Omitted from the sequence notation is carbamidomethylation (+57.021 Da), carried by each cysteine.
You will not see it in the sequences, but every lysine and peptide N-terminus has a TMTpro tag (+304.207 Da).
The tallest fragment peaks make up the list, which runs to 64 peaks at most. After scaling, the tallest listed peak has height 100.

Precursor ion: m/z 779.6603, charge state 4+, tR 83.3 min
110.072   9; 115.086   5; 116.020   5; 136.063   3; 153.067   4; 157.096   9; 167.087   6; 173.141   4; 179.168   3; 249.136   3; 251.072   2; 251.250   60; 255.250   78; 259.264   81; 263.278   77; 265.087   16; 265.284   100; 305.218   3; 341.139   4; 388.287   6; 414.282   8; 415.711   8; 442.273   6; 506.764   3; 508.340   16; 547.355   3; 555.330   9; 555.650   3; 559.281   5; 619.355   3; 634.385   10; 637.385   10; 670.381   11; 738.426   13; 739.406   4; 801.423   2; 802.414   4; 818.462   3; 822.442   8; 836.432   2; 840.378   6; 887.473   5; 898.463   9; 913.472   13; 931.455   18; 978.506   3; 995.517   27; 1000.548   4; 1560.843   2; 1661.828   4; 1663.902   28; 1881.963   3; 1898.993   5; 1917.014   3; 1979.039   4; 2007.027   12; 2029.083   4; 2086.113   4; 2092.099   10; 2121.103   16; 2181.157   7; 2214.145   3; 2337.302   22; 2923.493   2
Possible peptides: {"HLDCTVSGGKPSCLPCTEGK": 0.99}
PTMs: only the fixed ones
Calculated monoisotopic mass: 3114.6082 Da
Intensity explained: 25%
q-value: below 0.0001
Precursor neutral mass: 3114.612 Da
Residues the ladder does not order: L2-D3, G8-K10, P11-L14, G19-K20
Fragment assignments:
- imm(H), 110.07
- a1, 414.28
- b4^2, 415.71
- b1, 442.27
- b6-H2O^2, 506.76
- y2, 508.34
- internal-GGK, 547.36
- b7^2, 559.28
- internal-SGGK, 634.39
- y3, 637.39
- b3, 670.38
- y4, 738.43
- y5, 898.46
- b5, 931.46
- y6, 995.52
- b10, 1663.90
- y14, 2086.11
- b14, 2121.10

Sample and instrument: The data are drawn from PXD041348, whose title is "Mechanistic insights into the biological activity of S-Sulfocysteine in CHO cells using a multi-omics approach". Source species: Cricetulus griseus. The sample: run type: fraction series; strain: CHO-K1 GS; material: cells; extract: tryptic peptides, high pH reversed-phase fraction; fraction: fraction 3. Digestion of the proteins employed trypsin. The instrument was timsTOF Pro.